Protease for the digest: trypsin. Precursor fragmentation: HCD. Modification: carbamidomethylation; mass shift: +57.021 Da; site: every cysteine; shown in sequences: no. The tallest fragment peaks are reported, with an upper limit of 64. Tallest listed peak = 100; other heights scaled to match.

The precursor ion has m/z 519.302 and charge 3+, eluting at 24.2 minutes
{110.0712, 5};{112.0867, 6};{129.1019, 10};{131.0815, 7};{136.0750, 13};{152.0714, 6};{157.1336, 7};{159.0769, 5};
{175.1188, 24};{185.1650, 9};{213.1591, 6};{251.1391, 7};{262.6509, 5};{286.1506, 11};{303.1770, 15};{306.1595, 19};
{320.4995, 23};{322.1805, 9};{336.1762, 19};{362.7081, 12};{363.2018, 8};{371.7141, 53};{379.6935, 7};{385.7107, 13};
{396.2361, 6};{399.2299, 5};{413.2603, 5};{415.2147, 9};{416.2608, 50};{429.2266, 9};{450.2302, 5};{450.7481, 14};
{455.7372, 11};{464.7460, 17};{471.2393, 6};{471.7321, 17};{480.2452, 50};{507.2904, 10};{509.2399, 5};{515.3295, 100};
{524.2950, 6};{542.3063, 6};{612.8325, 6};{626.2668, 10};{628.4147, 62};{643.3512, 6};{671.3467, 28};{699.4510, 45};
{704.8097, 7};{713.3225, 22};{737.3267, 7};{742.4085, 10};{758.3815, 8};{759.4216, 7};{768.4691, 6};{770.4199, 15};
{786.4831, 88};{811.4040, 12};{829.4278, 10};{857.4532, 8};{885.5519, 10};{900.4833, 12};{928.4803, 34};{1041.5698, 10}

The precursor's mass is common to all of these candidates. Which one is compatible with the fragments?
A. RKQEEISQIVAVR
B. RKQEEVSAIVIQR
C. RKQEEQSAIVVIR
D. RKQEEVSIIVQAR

Option B. Count the b and y ions that match: 6 for A, 19 for B, 6 for C and 12 for D.

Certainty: 0.99
Explained peaks:
* 112.0867 = imm. R-17
* 131.0815 = int SA-28
* 159.0769 = int SA
* 175.1188 = y1
* 185.1650 = int IV-28
* 213.1591 = int IV
* 262.6509 = b4-18^2
* 286.1506 = y2-17
* 303.1770 = y2
* 336.1762 = b5^2
* 385.7107 = b6^2
* 396.2361 = b3-17
* 413.2603 = b3
* 416.2608 = y3
* 429.2266 = b7^2
* 455.7372 = b8-18^2
* 464.7460 = b8^2
* 515.3295 = y4
* 524.2950 = b4-18
* 542.3063 = b4
* 628.4147 = y5
* 643.3512 = a5
* 671.3467 = b5
* 699.4510 = y6
* 768.4691 = y7-18
* 770.4199 = b6
* 786.4831 = y7
* 857.4532 = b7
* 885.5519 = y8
* 900.4833 = a8
* 928.4803 = b8
* 1041.5698 = b9